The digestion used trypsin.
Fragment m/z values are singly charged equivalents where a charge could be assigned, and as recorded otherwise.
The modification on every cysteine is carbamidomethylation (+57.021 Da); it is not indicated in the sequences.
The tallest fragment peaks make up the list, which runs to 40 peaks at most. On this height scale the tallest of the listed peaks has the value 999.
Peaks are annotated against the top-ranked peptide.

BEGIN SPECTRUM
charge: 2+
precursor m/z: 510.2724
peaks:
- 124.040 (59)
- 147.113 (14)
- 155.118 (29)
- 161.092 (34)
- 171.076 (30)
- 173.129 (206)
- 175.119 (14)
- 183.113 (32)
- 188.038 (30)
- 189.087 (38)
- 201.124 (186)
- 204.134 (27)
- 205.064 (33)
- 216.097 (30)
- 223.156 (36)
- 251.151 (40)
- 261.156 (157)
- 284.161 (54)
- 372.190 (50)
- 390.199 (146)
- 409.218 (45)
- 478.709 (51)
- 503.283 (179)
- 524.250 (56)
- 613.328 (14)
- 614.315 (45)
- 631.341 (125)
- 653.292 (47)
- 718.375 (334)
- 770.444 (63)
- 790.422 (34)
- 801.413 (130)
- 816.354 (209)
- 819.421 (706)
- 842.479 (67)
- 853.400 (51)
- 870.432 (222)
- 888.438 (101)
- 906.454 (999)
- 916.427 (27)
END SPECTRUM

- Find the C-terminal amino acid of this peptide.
  Lysine (K)

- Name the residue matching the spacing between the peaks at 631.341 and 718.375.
  Subtraction gives 87.034, which matches the residue mass of serine (S) (87.032).

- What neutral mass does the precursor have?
  In daltons, 1018.530, from (m/z − 1.00728) × 2.

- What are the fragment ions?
  m/z 147.113: y1+
m/z 161.092: int ST-CO
m/z 171.076: int ST-H2O
m/z 173.129: a2+
m/z 183.113: b2-H2O+
m/z 189.087: int ST
m/z 201.124: b2+
m/z 204.134: y2+
m/z 216.097: int SQ
m/z 261.156: y3+
m/z 284.161: b3-H2O+
m/z 372.190: y4-H2O+
m/z 390.199: y4+
m/z 503.283: y5+
m/z 614.315: y6-NH3+
m/z 631.341: y6+
m/z 718.375: y7+
m/z 801.413: y8-H2O+
m/z 819.421: y8+
m/z 888.438: y9-H2O+
m/z 906.454: y9+

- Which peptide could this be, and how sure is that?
  ISTSQLEGGK, 0.99

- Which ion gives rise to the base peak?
  At m/z 906.454 the ion is y9+, which denotes the last 9 residues (STSQLEGGK), charge 1+.

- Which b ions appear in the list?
  b2.

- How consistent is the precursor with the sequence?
  We calculate m/z 510.2720, so the error is +0.7 ppm.

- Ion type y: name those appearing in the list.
  y1, y2, y3, y4, y5, y6, y7, y8 and y9.